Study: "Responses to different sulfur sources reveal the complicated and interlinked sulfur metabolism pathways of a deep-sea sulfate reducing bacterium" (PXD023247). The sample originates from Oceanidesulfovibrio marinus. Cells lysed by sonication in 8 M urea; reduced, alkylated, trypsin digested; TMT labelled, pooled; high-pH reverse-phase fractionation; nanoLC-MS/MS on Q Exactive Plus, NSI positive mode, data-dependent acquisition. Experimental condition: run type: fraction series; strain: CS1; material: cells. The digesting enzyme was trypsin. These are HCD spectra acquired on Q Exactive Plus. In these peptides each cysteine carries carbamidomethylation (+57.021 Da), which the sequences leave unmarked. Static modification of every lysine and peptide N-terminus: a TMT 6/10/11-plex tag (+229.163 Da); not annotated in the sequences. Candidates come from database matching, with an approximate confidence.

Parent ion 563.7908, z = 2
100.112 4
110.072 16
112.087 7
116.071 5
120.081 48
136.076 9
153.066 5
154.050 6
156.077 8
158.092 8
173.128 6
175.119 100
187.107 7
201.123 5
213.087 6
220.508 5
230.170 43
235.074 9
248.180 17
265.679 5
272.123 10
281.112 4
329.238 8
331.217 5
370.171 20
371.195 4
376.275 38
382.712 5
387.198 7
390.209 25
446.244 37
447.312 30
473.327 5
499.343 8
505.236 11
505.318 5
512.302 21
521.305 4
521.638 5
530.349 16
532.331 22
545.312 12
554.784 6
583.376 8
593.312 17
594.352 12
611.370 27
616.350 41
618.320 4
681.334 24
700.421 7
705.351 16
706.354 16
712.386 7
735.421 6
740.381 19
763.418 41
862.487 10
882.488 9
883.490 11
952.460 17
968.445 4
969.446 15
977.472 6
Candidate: TDFFPDR
Confidence: 95%
PTMs: only the fixed ones
Formula: C49[13C]4H76N11[15N]O15
Theoretical neutral mass: 1125.5658 Da
Share of listed intensity explained: 39%
Bond coverage: 5 of 6
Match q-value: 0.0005
Measured neutral mass: 1125.567 Da
Fragment annotation:
175.119,y1
120.081,immonium F
230.170,whole tag
446.244,b2
681.334,y5
370.171,y3-NH3
740.381,b4
593.312,b3
952.460,b6
158.092,y1-NH3
712.386,a4
112.087,immonium R-NH3
387.198,y3
554.784,precursor-H2O²⁺
331.217,b1